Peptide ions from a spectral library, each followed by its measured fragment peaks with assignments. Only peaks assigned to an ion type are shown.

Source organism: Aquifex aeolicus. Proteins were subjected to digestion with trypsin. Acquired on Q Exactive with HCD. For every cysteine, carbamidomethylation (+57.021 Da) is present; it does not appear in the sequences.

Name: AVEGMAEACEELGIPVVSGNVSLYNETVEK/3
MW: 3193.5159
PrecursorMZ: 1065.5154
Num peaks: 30
169.134 324 internal PV-CO
197.128 727 internal PV
276.154 121 y(2)
296.196 299 internal PVV
358.172 111 internal VSGN
383.229 143 internal PVVS
476.273 103 y(4)
554.296 126 internal PVVSGN
559.256 142 b(6)
688.299 145 b(7)
719.355 250 y(6)
759.332 160 b(8)
867.948 471 y(16)++
882.420 385 y(7)
919.372 92 b(9)
995.512 240 y(8)
1048.411 133 b(10)
1082.535 999 y(9)
1177.450 280 b(11)
1181.601 186 y(10)
1290.548 146 b(12)
1295.639 141 y(11)
1347.545 449 b(13)
1352.664 391 y(12)
1439.708 653 y(13)
1442.644 107 b(14)-H2O
1460.635 247 b(14)
1538.759 362 y(14)
1717.870 96 y(16)-NH3
1734.896 690 y(16)
Estimated confidence: 0.99

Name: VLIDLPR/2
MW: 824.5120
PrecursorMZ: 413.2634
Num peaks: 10
175.119 430 y(1)
185.165 568 a(2)
213.160 230 b(2)
229.120 114 internal ID
255.145 202 y(2)-NH3
272.173 147 y(2)
385.256 448 y(3)
500.283 471 y(4)
613.367 999 y(5)
726.451 229 y(6)
Estimated confidence: 0.99

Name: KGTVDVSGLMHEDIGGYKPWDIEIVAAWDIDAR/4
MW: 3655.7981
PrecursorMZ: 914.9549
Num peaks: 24
159.091 122 imm W
246.156 388 y(2)
399.166 261 internal PWD
474.267 195 y(4)
589.294 242 y(5)
627.810 120 b(12)++
685.323 321 b(13)++
741.866 213 b(14)++
762.701 157 b(21)+++
775.372 575 y(6)
800.394 123 b(22)+++
843.410 370 b(23)+++
846.409 665 y(7)
880.419 212 b(17)++
881.103 194 b(24)+++
881.433 377 b(24)+++ iso1
917.447 999 y(8)
944.467 170 b(18)++
988.515 203 b(10)
1016.515 649 y(9)
1129.599 268 y(10)
1258.639 244 y(11)
1264.613 215 b(23)++
1371.718 124 y(12)
Estimated confidence: 0.99